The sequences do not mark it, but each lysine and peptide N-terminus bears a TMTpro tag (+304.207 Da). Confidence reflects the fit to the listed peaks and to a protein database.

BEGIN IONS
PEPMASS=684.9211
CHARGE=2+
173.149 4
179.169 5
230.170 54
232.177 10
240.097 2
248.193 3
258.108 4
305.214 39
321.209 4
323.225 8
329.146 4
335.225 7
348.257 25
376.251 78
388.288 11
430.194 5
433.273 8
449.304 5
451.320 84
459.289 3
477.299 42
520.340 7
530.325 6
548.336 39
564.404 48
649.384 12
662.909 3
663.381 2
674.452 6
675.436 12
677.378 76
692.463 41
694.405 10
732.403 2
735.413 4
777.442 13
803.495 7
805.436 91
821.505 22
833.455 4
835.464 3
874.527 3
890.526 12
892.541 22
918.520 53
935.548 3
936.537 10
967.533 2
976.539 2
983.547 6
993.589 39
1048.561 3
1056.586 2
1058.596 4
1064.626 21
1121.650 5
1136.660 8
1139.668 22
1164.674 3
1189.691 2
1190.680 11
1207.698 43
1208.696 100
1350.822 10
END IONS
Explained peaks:
451.320 → y1
564.404 → y2
692.463 → y3
821.505 → y4
892.541 → y5
993.589 → y6
376.251 → b1
477.299 → b2
548.336 → b3
677.378 → b4
805.436 → b5
918.520 → b6
674.452 → y3-18
675.436 → y3-17
803.495 → y4-18
874.527 → y5-18
459.289 → b2-18
530.325 → b3-18
348.257 → a1
449.304 → a2
520.340 → a3
649.384 → a4
777.442 → a5
890.526 → a6
240.097 → int. EQ-18
258.108 → int. EQ
329.146 → int. AEQ
430.194 → int. TAEQ
305.214 → whole tag
What it could be:
1. ATAEQLK | 99%
Mods: only the fixed ones | Mass error: +0.5 ppm | Intensity explained: 67% | Taxon: Mus musculus | Observed mass: 1367.828 Da | Residues the ladder does not order: none

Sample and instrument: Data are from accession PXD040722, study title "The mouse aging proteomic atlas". The biological source of the sample is Mus musculus. The protease here was trypsin. Spectrometer: Orbitrap Fusion Lumos.